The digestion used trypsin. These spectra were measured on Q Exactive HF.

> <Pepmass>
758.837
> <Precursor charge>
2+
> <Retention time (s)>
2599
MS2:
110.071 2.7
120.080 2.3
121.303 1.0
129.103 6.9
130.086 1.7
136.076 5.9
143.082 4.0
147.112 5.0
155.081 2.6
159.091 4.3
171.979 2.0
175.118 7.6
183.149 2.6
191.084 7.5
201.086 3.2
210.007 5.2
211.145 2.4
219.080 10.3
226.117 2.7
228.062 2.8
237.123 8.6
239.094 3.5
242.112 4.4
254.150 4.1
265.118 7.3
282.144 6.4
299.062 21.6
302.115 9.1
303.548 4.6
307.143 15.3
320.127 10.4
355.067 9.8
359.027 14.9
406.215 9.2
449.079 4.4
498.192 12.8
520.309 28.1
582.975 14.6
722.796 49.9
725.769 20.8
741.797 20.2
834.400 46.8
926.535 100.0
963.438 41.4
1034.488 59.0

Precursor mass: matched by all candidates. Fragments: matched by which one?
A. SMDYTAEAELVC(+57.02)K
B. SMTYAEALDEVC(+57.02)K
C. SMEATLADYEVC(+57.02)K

Selected: B, SMTYAEALDEVC(+57.02)K. Matched b and y fragment ions: 4 for A, 8 for B and 4 for C.

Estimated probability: 99%
Marked peaks:
| m/z | ion |
|---|---|
| 129.103 | y1-H2O |
| 130.086 | y1-NH3 |
| 136.076 | Y immonium |
| 147.112 | y1 |
| 191.084 | a2 |
| 219.080 | b2 |
| 302.115 | b3-H2O |
| 307.143 | y2 |
| 320.127 | b3 |
| 406.215 | y3 |
| 834.400 | y7 |
| 963.438 | y8 |
| 1034.488 | y9 |